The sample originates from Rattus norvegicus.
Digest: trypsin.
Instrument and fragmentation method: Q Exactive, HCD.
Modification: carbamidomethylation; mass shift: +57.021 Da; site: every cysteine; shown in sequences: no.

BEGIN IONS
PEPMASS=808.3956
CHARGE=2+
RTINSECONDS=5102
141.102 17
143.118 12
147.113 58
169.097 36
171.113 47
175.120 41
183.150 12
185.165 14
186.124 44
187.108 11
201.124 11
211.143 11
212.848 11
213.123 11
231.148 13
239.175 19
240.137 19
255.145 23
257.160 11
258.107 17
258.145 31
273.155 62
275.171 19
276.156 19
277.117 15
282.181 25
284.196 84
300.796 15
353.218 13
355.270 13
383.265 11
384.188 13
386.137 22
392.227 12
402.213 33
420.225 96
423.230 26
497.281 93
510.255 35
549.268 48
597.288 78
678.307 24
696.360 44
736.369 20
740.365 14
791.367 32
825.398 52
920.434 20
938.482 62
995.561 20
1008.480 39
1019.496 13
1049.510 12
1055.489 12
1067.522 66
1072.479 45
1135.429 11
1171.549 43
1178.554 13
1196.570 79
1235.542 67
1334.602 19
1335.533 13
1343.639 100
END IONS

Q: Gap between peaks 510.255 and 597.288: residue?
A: The observed gap, 87.033, agrees with the residue mass of serine (S), 87.032.

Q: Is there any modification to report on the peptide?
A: No, nothing to report.

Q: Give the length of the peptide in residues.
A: Residue count: 14.

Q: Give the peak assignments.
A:
mz,ion
1343.639,y(11)
420.225,b(4)
1196.570,y(10)
597.288,y(5)
1067.522,y(9)
938.482,y(8)
273.155,b(3)
147.113,y(1)
825.398,y(7)
549.268,b(5)
696.360,y(6)
186.124,internal GK
169.097,internal VS-H2O
510.255,y(4)
402.213,b(4)-H2O
258.145,y(2)-H2O
678.307,b(6)
255.145,b(3)-H2O
736.369,y(12)++
920.434,b(8)
276.156,y(2)
277.117,internal FE
1019.496,b(9)
1178.554,y(10)-H2O
392.227,a(4)
1049.510,y(9)-H2O
187.108,internal VS

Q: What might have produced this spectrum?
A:
1. SGKFEELEVSSFEK (99%)

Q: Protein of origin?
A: 3-dehydrosphinganine reductase (Kdsr, A0A8I6AMK1), residues 127 to 140.

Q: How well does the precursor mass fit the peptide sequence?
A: Theoretical m/z 808.3961; mass error -0.7 ppm.

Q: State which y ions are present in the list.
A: y1, y2, y4, y5, y6, y7, y8, y9, y10, y11 and y12.

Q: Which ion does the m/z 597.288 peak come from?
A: For m/z 597.288, the assignment is y(5): the last 5 residues (SSFEK), charge 1+.